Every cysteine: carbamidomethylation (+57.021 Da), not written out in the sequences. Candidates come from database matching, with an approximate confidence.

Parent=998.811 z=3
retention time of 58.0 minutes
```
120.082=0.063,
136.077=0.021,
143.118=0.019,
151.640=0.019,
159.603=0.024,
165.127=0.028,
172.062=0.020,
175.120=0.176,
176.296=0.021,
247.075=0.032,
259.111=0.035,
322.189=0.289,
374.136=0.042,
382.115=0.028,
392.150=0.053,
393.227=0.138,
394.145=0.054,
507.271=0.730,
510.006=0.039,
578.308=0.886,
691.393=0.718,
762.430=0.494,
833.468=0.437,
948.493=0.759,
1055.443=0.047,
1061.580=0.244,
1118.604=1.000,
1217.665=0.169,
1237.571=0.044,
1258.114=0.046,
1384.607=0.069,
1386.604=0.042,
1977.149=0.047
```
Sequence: VDVVHM(ox)DENSLEFDMVGIDAAIANAFR
P(correct): 0.98
Mods: oxidation on M6
Elemental formula: C129H200N34O44S2
Neutral mass: 2993.411 Da
Peak identities: y11 = 1118.604 | y5 = 578.308 | y9 = 948.493 | y4 = 507.271 | y6 = 691.393 | y7 = 762.430 | y8 = 833.468 | y2 = 322.189 | y10 = 1061.580 | y1 = 175.120 | y12 = 1217.665 | y3 = 393.227 | b12 = 1384.607 | immonium F = 120.082 | internal FDM = 394.145 | internal EFD = 392.150 | b9 = 1055.443 | internal EFD-H2O = 374.136 | internal DM = 247.075

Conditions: Origin (species): Homo sapiens. Proteins were proteolysed with trypsin. The data were collected using HCD fragmentation.